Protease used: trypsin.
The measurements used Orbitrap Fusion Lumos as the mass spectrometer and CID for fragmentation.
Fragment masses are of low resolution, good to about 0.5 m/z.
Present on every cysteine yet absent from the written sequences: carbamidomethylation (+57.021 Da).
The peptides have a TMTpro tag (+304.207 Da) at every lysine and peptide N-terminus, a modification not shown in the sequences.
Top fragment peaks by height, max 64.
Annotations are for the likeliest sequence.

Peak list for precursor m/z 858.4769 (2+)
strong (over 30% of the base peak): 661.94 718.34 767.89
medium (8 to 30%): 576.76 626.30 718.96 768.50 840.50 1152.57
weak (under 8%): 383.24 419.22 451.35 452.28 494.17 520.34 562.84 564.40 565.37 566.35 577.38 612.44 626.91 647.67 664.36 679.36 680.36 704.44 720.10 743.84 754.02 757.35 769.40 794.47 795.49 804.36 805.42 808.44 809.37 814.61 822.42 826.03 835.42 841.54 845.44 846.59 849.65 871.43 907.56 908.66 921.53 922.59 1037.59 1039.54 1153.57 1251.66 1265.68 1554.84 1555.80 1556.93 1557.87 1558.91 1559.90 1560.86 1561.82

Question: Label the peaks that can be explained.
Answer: 451.35 -> y1, 564.40 -> y2, 808.44 -> y4, 1152.57 -> b7, 849.65 -> parent-H2O²⁺, 1153.57 -> b7 13C

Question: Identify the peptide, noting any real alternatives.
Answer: M[Oxidation]QTINEDLK, firm, 98%

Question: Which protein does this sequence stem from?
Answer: Activating signal cointegrator 1 complex subunit 3 (Ascc3, F1LPQ2), residues 63 to 71 (other genes whose proteins hold it: 1).